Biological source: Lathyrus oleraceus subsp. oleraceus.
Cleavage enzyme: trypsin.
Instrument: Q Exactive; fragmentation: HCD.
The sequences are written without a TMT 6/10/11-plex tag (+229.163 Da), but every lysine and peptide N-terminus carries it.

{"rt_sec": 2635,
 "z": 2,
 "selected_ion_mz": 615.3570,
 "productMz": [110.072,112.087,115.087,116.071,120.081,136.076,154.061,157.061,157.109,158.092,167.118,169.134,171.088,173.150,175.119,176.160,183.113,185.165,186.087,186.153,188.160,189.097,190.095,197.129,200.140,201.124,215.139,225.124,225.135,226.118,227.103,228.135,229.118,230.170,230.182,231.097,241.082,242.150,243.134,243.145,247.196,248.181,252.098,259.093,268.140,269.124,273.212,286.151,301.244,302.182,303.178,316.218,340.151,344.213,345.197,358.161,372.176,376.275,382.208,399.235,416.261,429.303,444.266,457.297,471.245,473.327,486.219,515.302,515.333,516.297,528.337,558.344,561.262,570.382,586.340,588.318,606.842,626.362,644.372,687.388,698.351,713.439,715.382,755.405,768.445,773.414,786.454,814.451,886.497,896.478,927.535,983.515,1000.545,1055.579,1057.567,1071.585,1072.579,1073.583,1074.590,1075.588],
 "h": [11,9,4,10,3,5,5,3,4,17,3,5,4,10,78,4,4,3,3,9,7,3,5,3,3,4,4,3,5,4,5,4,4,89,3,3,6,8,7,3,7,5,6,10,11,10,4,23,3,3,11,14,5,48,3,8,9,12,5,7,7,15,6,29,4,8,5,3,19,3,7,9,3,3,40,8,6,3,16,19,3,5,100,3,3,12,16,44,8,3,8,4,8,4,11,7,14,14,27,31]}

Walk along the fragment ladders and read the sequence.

Precursor: m/z 615.3570; charge: 2+; neutral mass: 1228.699 Da.

We read the y series from the C-terminus, starting from water plus a proton (19.018):
y1 175.119: +156.101 = R
y2 303.178: +128.059 = Q
y3 416.261: +113.083 = L/I
y4 515.333: +99.072 = V
y5 644.372: +129.039 = E
y6 773.414: +129.042 = E
y7 886.497: +113.083 = L/I
Mass difference, last y ion to MH+: 343.21 = N with the terminal +229.16

From the N-terminus, the b series, with one proton (1.007) as its origin:
b1 344.213: +343.206 = N with the terminal +229.16
b2 457.297: +113.084 = L/I
b3 586.340: +129.043 = E
b4 715.382: +129.042 = E
b5 814.451: +99.069 = V
b6 927.535: +113.084 = L/I
Gap between the last b ion and the whole peptide (MH+, less water): 284.16 = a gap that fits Q + R (order open)

So the match is NIEEVIQR, and its mass works out to 1228.698 Da. Telling L from I takes more than these masses.

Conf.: confident, 99%
What each peak is:
imm R-NH3 112.087
y1-H2O 157.109
y1-NH3 158.092
y1 175.119
internal-EV-CO 201.124
internal-IE-CO 215.139
internal-IE-H2O 225.124
internal-EV 229.118
whole tag 230.170
internal-EE-CO 231.097
internal-EE-H2O 241.082
internal-IQ 242.150
internal-IE 243.134
internal-EE 259.093
y2-NH3 286.151
y2 303.178
a1 316.218
internal-EEV-H2O 340.151
b1 344.213
internal-EEV 358.161
internal-IEE 372.176
y3-NH3 399.235
y3 416.261
a2 429.303
b2 457.297
internal-IEEV 471.245
y4 515.333
a3 558.344
b3 586.340
parent-NH3^2 606.842
y5-H2O 626.362
y5 644.372
a4 687.388
b4-NH3 698.351
b4 715.382
y6-H2O 755.405
y6 773.414
a5 786.454
b5 814.451
y7 886.497
b6 927.535